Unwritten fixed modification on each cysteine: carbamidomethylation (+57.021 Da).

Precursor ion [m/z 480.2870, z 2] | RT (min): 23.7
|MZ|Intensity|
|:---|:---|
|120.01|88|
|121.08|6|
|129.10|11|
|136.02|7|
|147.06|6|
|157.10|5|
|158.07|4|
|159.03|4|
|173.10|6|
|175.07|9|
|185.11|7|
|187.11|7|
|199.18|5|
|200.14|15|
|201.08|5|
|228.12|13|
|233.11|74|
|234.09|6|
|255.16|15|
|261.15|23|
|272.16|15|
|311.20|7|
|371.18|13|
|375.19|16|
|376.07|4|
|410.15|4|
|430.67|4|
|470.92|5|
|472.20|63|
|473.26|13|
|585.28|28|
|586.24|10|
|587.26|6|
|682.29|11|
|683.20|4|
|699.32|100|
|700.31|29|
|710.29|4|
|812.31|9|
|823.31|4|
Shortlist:
* FLNITVPR: 99%
Formula: C45H74N12O11
Calculated mass: 958.5600 Da
Error: -0.6 ppm
Backbone bonds with an ion: 7 of 7
Protein: Transcription-associated protein 1 (Nipped-A, Q8I8U7)
Taxon: Drosophila melanogaster
Neutral mass: 958.559 Da
Fragment annotation: 157.10 -> y1-H2O, 175.07 -> y1, 233.11 -> a2, 255.16 -> y2-NH3, 261.15 -> b2, 272.16 -> y2, 371.18 -> y3, 375.19 -> b3, 376.07 -> b3 13C, 472.20 -> y4, 473.26 -> y4 13C, 585.28 -> y5, 586.24 -> y5 13C, 682.29 -> y6-NH3, 683.20 -> y6-NH3 13C, 699.32 -> y6, 700.31 -> y6 13C, 812.31 -> y7

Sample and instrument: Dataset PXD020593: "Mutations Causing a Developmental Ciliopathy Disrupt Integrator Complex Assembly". Organisms in this study: Drosophila melanogaster and Homo sapiens. Digested with trypsin. These spectra were measured on Orbitrap Fusion. Fragments were measured at unit resolution, so match them within 0.5 m/z.